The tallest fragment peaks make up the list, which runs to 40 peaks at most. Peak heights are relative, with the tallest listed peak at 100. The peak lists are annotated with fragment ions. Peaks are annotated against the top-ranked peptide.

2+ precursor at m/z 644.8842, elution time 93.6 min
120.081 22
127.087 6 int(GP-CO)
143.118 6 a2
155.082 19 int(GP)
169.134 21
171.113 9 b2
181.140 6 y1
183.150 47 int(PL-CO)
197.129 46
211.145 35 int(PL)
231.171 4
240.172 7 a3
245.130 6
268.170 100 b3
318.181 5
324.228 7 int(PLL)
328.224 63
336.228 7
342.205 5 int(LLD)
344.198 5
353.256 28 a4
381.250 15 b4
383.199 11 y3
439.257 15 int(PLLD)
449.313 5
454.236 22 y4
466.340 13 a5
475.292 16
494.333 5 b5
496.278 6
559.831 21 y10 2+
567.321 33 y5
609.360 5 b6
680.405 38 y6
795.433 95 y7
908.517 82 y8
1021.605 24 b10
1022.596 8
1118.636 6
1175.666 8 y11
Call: LGPLLDILADSR[Label:13C(6)]
ID confidence: confident, 99%
Elemental formula: C51[13C]6H99N15O18 | Calculated mass: 1287.7494 Da | Error: +3.5 ppm | Intensity explained: 75% | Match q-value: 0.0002 | Taxon: Homo sapiens

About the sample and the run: Sampled organism(s): Homo sapiens. Sample conditions: strain: SNU-16; material: cells; health: stomach cancer; fraction: fraction 6. The protease here was trypsin. Which instrument and fragmentation? Q Exactive and HCD.